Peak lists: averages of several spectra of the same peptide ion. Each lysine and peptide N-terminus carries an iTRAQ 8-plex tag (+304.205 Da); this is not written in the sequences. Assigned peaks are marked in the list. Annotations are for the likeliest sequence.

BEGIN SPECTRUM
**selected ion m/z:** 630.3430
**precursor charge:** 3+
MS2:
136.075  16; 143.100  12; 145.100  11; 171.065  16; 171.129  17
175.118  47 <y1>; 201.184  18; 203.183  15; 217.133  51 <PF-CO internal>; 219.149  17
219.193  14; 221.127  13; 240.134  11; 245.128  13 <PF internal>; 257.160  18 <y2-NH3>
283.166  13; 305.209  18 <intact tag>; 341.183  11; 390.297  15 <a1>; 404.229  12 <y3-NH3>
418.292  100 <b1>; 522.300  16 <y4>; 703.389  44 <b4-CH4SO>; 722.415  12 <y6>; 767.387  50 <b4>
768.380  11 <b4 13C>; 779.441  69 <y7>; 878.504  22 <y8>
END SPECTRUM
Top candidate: IM(+15.99)SDPFVGSLTFVR
Reliability: secure
Alternatives: nothing close
Elemental formula: C79[13C]7H137N20[15N]O24S; Calculated mass: 1888.0071 Da; Intensity explained: 73%; Source protein: Elongation factor G, chloroplastic (CPEFG, Q9SI75); Protein's organism: Arabidopsis thaliana

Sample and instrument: The material is from Arabidopsis thaliana. Peptides were fragmented with HCD.